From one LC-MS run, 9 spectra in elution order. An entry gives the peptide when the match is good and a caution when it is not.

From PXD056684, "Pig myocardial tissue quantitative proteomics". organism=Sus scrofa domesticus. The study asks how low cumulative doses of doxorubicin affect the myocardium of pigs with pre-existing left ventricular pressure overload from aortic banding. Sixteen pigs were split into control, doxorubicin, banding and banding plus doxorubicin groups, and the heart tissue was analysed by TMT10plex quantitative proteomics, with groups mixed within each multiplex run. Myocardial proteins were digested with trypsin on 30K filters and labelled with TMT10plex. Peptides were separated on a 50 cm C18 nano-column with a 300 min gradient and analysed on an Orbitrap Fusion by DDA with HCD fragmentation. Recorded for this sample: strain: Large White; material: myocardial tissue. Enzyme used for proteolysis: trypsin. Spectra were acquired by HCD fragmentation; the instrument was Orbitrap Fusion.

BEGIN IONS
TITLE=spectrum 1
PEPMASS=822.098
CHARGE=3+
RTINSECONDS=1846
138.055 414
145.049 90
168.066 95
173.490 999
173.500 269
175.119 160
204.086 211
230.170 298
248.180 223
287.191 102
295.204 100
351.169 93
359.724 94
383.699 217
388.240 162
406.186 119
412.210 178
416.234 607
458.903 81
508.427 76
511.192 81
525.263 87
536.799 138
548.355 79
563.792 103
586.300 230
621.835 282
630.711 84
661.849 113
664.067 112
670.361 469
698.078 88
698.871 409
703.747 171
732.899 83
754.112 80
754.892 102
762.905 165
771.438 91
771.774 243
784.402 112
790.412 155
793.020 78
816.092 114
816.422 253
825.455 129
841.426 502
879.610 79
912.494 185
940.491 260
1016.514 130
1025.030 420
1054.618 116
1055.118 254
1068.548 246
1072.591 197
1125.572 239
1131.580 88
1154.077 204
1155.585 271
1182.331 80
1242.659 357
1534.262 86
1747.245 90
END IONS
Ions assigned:
175.119,y1+
230.170,whole tag
287.191,b1+
295.204,y3++
359.724,y4++
388.240,a2+
416.234,b2+
525.263,internal P[Oxidation]GPTGV
536.799,y8++
586.300,b4+
621.835,y10++
661.849,y11-NH3++
670.361,y11++
698.871,y12++
762.905,y13++
784.402,b6+
816.092,prec-H2O+++
816.422,prec-NH3+++
841.426,b7+
912.494,a8+
940.491,b8+
1016.514,y19-NH3++
1025.030,y19++
1068.548,b9+
1072.591,y8+
1125.572,b10+
1242.659,y10+
Best candidate: [TMT6plex]-GEP[Oxidation]GPTGVQGPP[Oxidation]GPAGEEGK[TMT6plex]R [favoured]

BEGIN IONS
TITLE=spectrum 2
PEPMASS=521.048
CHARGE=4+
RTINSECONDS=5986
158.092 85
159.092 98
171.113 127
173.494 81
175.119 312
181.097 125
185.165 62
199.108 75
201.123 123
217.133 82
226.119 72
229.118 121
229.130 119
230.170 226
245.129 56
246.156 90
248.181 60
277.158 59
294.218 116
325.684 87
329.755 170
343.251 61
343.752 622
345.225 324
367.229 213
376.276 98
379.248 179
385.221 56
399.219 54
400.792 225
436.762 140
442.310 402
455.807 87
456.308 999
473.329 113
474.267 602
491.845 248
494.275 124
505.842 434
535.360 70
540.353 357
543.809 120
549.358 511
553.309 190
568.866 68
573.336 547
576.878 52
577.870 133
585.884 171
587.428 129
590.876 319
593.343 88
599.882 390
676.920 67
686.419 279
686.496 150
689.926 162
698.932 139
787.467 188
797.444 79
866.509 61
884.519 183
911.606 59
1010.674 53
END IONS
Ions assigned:
159.092,immonium W
230.170,whole tag
277.158,b2++
325.684,b3++
367.229,b1+
376.276,y1+
379.248,y5++
399.219,b4++
436.762,y6++
473.329,y2+
494.275,y7++
543.809,y8++
553.309,b2+
593.343,y9++
Best candidate: [TMT6plex]-HWPFVVVN[Deamidated]DAGRPK[TMT6plex] [secure]
Modifications: a TMT 6/10/11-plex tag on the N-terminus, deamidation on N8 and a TMT 6/10/11-plex tag on K14
Bond coverage: 11 of 13
Order not shown by the fragments: A10-R12

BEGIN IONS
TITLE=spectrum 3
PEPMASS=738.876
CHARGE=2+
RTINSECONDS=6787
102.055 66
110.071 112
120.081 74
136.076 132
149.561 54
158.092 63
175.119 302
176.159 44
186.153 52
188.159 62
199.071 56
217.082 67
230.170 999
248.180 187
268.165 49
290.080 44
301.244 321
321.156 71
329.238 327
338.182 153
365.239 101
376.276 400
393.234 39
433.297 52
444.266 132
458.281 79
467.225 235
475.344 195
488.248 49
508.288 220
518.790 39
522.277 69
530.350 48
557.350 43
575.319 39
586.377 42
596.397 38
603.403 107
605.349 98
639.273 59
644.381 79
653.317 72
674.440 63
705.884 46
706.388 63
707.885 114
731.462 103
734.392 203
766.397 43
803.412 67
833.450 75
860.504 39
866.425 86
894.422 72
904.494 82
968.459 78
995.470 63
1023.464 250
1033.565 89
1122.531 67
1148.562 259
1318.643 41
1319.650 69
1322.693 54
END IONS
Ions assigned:
102.055,immonium E
136.076,immonium Y
158.092,y1-NH3+
175.119,y1+
230.170,whole tag
321.156,y2-NH3+
338.182,y2+
365.239,a1+
393.234,b1+
508.288,y4+
522.277,b2+
653.317,b3+
766.397,b4+
968.459,b6+
Best candidate: [TMT6plex]-YEMISDGLYR with an M+1 precursor [secure]
Modifications: a TMT 6/10/11-plex tag on the N-terminus
Bond coverage: 7 of 9
Order not shown by the fragments: S5-D6, G7-L8

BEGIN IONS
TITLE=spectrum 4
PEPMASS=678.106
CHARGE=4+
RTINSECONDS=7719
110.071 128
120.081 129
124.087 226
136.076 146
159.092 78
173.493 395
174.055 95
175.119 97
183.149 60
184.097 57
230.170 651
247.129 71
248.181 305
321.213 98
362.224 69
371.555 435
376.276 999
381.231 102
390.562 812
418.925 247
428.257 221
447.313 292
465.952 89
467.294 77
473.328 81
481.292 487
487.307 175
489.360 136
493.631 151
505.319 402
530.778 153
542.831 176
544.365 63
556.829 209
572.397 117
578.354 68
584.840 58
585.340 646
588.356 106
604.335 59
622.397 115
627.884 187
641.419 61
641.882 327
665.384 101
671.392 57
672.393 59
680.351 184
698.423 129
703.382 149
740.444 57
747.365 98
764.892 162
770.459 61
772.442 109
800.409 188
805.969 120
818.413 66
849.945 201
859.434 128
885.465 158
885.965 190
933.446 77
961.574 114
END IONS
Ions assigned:
230.170,whole tag
376.276,y1+
447.313,y2+
578.354,y3+
665.384,y4+
764.892,b12++
800.409,b13++
849.945,b14++
885.465,b15++
885.965,b15++ 13C
Best candidate: [TMT6plex]-SAAVALQEEREDAVALC[Carbamidomethyl]SMAK[TMT6plex] with an M+2 precursor [favoured]

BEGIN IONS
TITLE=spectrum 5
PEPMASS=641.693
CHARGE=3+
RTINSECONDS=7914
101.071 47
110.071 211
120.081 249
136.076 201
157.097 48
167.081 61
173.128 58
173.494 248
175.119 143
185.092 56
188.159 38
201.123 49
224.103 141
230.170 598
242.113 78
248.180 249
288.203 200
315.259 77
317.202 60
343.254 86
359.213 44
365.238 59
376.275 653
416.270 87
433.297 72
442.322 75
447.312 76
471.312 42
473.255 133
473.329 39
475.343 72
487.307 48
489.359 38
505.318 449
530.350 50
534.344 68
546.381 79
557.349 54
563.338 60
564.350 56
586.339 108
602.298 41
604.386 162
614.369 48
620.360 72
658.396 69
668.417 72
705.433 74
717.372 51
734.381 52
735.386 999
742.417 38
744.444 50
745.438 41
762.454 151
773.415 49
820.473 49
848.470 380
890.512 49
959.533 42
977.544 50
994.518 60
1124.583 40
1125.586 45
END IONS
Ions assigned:
120.081,immonium F
157.097,internal PS-CO
167.081,internal PS-H2O
173.128,internal TV-CO
185.092,internal PS
201.123,internal TV
224.103,internal PSG-H2O
230.170,whole tag
242.113,internal PSG
317.202,b1+
376.275,y1+
416.270,b2+
487.307,y2-H2O+
505.318,y2+
563.338,b3+
604.386,y3+
620.360,b4+
705.433,y4+
717.372,b5-H2O+
735.386,b5+
744.444,y5-H2O+
762.454,y5+
820.473,a6+
848.470,b6+
890.512,y7+
959.533,y8-H2O+
977.544,y8+
Best candidate: [TMT6plex]-SVFGDLPSGAGTVEK[TMT6plex] with an M+1 precursor [secure]
Modifications: a TMT 6/10/11-plex tag on the N-terminus and a TMT 6/10/11-plex tag on K15
Bond coverage: 13 of 14
Order not shown by the fragments: G9-A10

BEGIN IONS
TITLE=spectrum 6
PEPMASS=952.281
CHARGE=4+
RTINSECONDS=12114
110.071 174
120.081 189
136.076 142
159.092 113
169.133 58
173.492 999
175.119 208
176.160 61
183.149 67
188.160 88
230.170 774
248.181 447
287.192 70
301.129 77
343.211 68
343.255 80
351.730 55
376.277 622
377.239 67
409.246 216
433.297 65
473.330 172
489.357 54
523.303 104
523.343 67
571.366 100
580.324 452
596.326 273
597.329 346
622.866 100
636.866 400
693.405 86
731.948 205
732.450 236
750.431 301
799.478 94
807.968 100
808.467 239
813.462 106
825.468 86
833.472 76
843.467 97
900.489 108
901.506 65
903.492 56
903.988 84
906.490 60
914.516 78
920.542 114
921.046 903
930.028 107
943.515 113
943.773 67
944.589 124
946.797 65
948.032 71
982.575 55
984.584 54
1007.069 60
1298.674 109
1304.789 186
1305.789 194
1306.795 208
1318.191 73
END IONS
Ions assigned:
110.071,immonium H
120.081,immonium F
159.092,immonium W
175.119,y1+
230.170,whole tag
343.211,y3+
351.730,b2++
409.246,b3++
523.303,b5++
580.324,b6++
636.866,b7++
693.405,b8++
750.431,b9++
799.478,b3-H2O+
833.472,y12++
843.467,b10++
900.489,b11++
944.589,y6+
Best candidate: [TMT6plex]-K[TMT6plex]DDVENILNWNVLQHENIEVPFK[TMT6plex]PAR with an M+1 precursor [secure]
Modifications: a TMT 6/10/11-plex tag on the N-terminus, a TMT 6/10/11-plex tag on K1 and a TMT 6/10/11-plex tag on K23
Bond coverage: 13 of 25
Order not shown by the fragments: K1-D2, V4-E5, V12-Q14, H15-V20, P21-K23, P24-A25

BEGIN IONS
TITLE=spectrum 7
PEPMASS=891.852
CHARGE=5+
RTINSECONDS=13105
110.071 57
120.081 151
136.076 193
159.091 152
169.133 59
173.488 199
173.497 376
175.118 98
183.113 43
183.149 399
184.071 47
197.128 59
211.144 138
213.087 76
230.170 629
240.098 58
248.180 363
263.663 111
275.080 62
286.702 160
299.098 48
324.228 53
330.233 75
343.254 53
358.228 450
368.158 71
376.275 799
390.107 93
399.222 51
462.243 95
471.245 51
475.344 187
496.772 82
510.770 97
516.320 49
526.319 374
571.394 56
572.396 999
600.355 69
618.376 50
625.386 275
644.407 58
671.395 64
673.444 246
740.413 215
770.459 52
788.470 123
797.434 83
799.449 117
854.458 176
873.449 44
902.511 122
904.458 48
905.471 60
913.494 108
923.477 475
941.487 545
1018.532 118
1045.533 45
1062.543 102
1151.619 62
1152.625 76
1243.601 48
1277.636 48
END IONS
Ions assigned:
120.081,immonium F
136.076,immonium Y
159.091,immonium W
169.133,internal PV-CO
183.149,internal PI-CO
197.128,internal PV
211.144,internal PI
230.170,whole tag
275.080,internal C[Carbamidomethyl]N
286.702,y3++
324.228,internal PIL
330.233,a1+
358.228,b1+
368.158,internal GYF
376.275,y1+
390.107,internal C[Carbamidomethyl]ND
475.344,y2+
526.319,b3+
572.396,y3+
625.386,b4+
673.444,y4+
740.413,b5+
770.459,y5-H2O+
788.470,y5+
797.434,b6+
854.458,b7+
902.511,y6+
913.494,a8+
923.477,b8-H2O+
941.487,b8+
1062.543,y7+
1151.619,b10+
1152.625,b10+ 13C
1277.636,y9+
Best candidate: [TMT6plex]-QPAVDGGSPILGYFIDK[TMT6plex]C[Carbamidomethyl]EVGTNNWSQC[Carbamidomethyl]NDTPVK[TMT6plex] with an M+1 precursor [probable]
Modifications: a TMT 6/10/11-plex tag on the N-terminus, a TMT 6/10/11-plex tag on K17, carbamidomethylation on C18, carbamidomethylation on C28 and a TMT 6/10/11-plex tag on K34
Bond coverage: 16 of 33
Order not shown by the fragments: P2-A3, P9-I10, L11-W25, S26-Q27

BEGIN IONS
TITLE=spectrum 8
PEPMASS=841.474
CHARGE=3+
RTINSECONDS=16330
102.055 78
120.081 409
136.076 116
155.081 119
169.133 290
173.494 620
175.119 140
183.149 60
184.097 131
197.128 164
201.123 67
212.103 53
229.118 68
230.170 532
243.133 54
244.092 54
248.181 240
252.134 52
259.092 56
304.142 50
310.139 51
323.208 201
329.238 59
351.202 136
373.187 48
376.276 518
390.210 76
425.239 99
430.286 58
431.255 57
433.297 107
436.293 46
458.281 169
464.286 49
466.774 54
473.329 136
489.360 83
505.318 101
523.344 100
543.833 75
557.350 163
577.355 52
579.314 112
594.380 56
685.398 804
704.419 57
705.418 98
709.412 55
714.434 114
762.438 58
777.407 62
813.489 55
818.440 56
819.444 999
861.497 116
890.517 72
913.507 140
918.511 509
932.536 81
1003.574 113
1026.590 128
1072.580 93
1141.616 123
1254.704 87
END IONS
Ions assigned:
102.055,immonium E
120.081,immonium F
155.081,internal PG
169.133,internal VP-CO
175.119,y1+
197.128,internal VP
201.123,internal VT
229.118,internal EV
230.170,whole tag
252.134,internal PGP
329.238,b1+
351.202,internal VPGP
373.187,y3-NH3+
390.210,y3+
425.239,internal K[Succinyl]PV
430.286,a2+
458.281,b2+
464.286,internal PGPVL
557.350,b3+
579.314,internal PGPVLD
685.398,y6+
704.419,b4+
819.444,b5+
890.517,a6+
913.507,y7+
918.511,b6+
1026.590,y8+
1072.580,b8+
1141.616,y9+
1254.704,y10+
Best candidate: [TMT6plex]-VEVFDVPGPVLDLK[Succinyl]PVVTNR [probable]
Modifications: a TMT 6/10/11-plex tag on the N-terminus and succinylation on K14
Bond coverage: 14 of 19
Order not shown by the fragments: P7-G8, P9-V10, P15-V17, T18-N19

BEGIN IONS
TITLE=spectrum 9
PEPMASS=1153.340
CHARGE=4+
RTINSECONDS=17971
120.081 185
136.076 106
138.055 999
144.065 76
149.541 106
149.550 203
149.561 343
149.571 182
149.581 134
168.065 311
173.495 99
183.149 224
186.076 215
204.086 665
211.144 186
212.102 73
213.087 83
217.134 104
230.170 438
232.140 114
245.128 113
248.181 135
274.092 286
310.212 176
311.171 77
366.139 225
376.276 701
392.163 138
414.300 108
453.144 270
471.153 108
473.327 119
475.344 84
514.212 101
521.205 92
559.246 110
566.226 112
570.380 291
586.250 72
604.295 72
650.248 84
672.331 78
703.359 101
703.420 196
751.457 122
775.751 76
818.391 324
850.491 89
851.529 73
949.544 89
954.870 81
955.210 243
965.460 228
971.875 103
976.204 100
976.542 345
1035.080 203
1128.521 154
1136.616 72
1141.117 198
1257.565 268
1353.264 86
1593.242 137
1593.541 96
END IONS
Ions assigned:
120.081,immonium F
136.076,immonium Y
230.170,whole tag
310.212,internal PIV
376.276,y1+
392.163,internal PFM[Oxidation]
475.344,y2+
521.205,internal EPFM[Oxidation]
604.295,b3+
650.248,internal PFM[Oxidation]EE
703.359,b4+
751.457,y4+
818.391,b5+
965.460,b6+
1035.080,y13++
1128.521,b7+
1141.117,y15++
1257.565,b8+
Best candidate: [TMT6plex]-MNEVDFYEPFM[Oxidation]EEPIVIPDK[TMT6plex]PYTEEEIVEFVK[TMT6plex] with an M+1 precursor [uncertain]; [TMT6plex]-MNEVDFYEP[Oxidation]FMEEPIVIPDK[TMT6plex]PYTEEEIVEFVK[TMT6plex] with an M+1 precursor [outside chance]; [TMT6plex]-MNEVDFYEPFMEEP[Oxidation]IVIPDK[TMT6plex]PYTEEEIVEFVK[TMT6plex] with an M+1 precursor [outside chance]